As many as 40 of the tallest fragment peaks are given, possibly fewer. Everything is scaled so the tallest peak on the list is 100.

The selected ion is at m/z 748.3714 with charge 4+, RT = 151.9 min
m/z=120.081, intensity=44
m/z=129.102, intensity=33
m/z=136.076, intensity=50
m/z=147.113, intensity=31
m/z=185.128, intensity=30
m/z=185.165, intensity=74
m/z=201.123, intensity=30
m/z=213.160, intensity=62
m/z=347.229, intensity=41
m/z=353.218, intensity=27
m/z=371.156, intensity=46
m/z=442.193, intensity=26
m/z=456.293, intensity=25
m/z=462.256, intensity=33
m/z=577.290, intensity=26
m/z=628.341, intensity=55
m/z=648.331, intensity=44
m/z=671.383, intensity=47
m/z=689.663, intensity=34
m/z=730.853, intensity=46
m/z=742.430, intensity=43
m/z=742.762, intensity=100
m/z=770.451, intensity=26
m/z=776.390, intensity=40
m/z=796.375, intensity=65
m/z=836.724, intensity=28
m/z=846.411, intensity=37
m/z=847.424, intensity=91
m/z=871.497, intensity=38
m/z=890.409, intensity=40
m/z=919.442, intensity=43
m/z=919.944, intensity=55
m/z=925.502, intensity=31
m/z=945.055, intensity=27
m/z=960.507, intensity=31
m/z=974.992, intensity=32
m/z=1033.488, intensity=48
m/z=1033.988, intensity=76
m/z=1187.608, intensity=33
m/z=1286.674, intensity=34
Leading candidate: VIISAPSADAPMFVMGVNHEK[Carbamidomethyl]YDNSLK
Certainty: speculative, 30%
Close rivals: VIISAPSADAPMFVMGVNH[Carbamidomethyl]EKYDNSLK [speculative, 5%]
What each peak is for the leading candidate: imm(F) (120.081), y1-18 (129.102), imm(Y) (136.076), y1 (147.113), a2 (185.165), b2 (213.160), y3 (347.229), PSAD internal (371.156), PSADA internal (442.193), y12(2+) (730.853), y13(2+) (796.375), y15(2+) (919.442), y15(2+)+i (919.944), b10 (925.502), y17(2+) (1033.488), b20(2+) (1033.988)

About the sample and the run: Organisms in this study: Escherichia coli and Homo sapiens. Conditions of this sample: strain: A549; material: cells; treatment: no fixation; dose: 1 mM labeling reagent; time: 30 min labeling; medium: Ham's F-12K with 10% FBS. Proteolysis: trypsin. Instrument and fragmentation method: Orbitrap Eclipse, HCD.